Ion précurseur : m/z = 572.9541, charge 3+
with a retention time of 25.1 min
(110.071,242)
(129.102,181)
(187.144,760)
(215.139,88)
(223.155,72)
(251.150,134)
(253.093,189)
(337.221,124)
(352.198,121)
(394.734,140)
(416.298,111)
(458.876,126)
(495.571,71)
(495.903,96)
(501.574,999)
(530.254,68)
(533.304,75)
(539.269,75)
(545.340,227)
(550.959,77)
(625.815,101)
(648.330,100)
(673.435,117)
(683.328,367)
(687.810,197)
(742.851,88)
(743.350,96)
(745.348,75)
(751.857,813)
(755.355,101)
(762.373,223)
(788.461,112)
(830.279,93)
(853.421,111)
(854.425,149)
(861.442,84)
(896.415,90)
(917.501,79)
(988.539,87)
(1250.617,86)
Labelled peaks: 416.298 y3 | 545.340 y4 | 673.435 y5 | 337.221 y5++ | 788.461 y6 | 394.734 y6++ | 917.501 y7 | 988.539 y8 | 1250.617 y10 | 625.815 y10++ | 683.328 y11++ | 751.857 y12++ | 501.574 y12+++ | 539.269 y13+++ | 215.139 b2 | 352.198 b3 | 129.102 y1-H2O | 742.851 y12-H2O++ | 743.350 y12-NH3++ | 187.144 a2 | 223.155 int IH-CO | 251.150 int IH | 253.093 int HD | 110.071 Imm-H
Candidate sequences:
#1 TIHDMMAEDKELRK (high, 90%)
Modifications: none
Precursor mass error: +4.1 ppm
Matched intensity: 76%
Bonds covered: 10 of 13
Residues whose order the peaks leave open: L12-K14
Looks chimeric with: M(ox)IEHLGGVVNDETKR (3+), giving 533.304 y4 | 648.330 y5 | 762.373 y6 | 853.421 b8 | 861.442 y7

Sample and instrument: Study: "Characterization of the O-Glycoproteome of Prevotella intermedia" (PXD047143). Source organism: Prevotella intermedia ATCC 25611 = DSM 20706. Digestion was done with trypsin. MS used: Orbitrap Fusion Lumos.